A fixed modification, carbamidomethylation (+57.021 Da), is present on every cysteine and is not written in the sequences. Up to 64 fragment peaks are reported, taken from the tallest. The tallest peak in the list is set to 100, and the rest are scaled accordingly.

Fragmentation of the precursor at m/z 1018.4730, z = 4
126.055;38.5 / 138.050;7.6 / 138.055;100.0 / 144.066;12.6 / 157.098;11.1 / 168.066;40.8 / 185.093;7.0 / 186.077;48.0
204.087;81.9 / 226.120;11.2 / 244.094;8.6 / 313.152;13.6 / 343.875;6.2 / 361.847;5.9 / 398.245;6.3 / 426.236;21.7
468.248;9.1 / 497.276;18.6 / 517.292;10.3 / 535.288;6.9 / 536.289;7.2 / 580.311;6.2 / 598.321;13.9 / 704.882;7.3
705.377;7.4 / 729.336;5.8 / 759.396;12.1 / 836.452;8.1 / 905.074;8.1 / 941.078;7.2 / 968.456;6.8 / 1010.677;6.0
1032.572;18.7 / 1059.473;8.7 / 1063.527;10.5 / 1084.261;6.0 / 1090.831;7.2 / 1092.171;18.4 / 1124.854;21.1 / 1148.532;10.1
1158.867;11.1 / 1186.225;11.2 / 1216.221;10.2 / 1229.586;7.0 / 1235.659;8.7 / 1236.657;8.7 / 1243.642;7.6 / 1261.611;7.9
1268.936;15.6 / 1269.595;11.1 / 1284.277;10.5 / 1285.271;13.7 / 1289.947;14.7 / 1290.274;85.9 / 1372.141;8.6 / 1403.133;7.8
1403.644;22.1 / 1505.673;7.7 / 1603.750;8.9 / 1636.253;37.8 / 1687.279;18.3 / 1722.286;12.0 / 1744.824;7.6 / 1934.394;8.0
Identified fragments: none made
First choice: none found

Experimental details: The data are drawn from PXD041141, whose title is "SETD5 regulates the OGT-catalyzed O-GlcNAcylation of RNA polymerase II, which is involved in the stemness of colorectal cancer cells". Organism: Homo sapiens. Protease for the digest: trypsin. The instrument was Orbitrap Fusion Lumos, and the fragmentation method was HCD.